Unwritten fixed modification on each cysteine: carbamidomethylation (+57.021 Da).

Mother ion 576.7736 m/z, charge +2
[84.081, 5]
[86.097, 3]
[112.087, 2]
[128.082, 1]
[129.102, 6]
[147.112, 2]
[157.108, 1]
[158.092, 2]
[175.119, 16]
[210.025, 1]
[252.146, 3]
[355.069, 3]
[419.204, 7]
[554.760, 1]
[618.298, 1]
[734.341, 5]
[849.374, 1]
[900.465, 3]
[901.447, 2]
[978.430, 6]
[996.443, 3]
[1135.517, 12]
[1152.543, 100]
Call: RFDAQTGSDR
Confidence: very high
Competing matches: none found
Theoretical neutral mass: 1151.5319 Da | Intensity explained: 78% | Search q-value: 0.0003 | Observed mass: 1151.533 Da
Ions assigned:
[84.081, 5] (n/a)
[86.097, 3] (n/a)
[112.087, 2] (imm. R-NH3)
[128.082, 1] (n/a)
[129.102, 6] (n/a)
[147.112, 2] (n/a)
[157.108, 1] (y1-H2O)
[158.092, 2] (y1-NH3)
[175.119, 16] (y1)
[210.025, 1] (n/a)
[252.146, 3] (n/a)
[355.069, 3] (n/a)
[419.204, 7] (b3)
[554.760, 1] (n/a)
[618.298, 1] (b5)
[734.341, 5] (y7)
[849.374, 1] (y8)
[900.465, 3] (n/a)
[901.447, 2] (n/a)
[978.430, 6] (b9)
[996.443, 3] (y9)
[1135.517, 12] (n/a)
[1152.543, 100] (precursor)

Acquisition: Species in the dataset: Chlamydomonas reinhardtii and Saccharomyces cerevisiae. Sample conditions: material: cell lysate; medium: full medium with 2% glucose; extract: GFP-Trap co-immunoprecipitation, on-bead tryptic digest. Digest: trypsin. The spectra were recorded on Q Exactive HF. Multiply charged fragments may be listed at their singly charged m/z, since the data were charge-deconvoluted.